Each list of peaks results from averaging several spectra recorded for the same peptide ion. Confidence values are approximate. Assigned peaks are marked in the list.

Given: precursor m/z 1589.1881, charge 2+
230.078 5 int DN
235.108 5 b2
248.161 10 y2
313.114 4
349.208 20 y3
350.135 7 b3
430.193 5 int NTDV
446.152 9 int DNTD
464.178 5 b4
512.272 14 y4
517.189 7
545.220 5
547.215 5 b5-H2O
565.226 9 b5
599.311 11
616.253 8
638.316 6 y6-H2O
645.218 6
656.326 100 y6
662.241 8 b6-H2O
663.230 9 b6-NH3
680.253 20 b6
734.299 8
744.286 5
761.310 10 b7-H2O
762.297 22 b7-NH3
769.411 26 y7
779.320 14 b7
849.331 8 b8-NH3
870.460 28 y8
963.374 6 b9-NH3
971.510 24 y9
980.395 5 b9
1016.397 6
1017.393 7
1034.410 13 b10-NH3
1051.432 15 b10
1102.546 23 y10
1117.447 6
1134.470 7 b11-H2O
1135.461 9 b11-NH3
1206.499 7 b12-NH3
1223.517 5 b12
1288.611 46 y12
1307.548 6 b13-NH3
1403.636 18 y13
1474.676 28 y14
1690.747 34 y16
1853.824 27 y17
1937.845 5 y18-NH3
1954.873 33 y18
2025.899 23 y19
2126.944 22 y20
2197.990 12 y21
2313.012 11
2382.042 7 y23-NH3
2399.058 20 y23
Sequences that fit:
1. YADNTDVSNATATYTDADGEMTTIGSYTTK | very strong
PTMs: none
Elemental formula: C132H201N33O56S
Intensity explained: 90%
Bond coverage: 23 of 29

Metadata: Origin (species): Escherichia coli. Fragmented using HCD.